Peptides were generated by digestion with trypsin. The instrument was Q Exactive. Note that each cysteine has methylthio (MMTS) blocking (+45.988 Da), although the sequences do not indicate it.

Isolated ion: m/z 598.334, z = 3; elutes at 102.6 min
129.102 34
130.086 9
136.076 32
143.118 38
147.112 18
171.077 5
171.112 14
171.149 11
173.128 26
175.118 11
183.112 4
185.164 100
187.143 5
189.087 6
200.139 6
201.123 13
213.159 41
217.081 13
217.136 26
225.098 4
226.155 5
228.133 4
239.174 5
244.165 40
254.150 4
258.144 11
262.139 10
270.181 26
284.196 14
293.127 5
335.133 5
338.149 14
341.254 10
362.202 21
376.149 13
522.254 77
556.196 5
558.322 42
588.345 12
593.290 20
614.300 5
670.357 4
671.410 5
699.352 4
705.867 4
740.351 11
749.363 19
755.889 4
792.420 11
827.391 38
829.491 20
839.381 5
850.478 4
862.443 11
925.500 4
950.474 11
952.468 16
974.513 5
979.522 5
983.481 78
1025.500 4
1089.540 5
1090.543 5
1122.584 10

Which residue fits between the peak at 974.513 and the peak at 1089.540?
For a gap of 115.027, the match is aspartate (D), with residue mass 115.027.

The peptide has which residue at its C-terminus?
Lysine [K].

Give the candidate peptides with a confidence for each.
1. GLIVALHDSTDIPVSQK (prob. 0.99)

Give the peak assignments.
ion	m/z
y1-H2O	129.102
y1-NH3	130.086
a2	143.118
y1	147.112
b2	171.112
y2-NH3	258.144
b3	284.196
y3	362.202
y5	558.322
y6	671.410
y13++	705.867
y9	974.513
y10	1089.540
y10 isotope	1090.543
b11	1122.584
Probable second peptide in the scan: VIGVSFAPYDK (2+, m/z 598.32): b2 213.159, y2 262.139, b3 270.181, y4 522.254, y5 593.290, y7 827.391, y9 983.481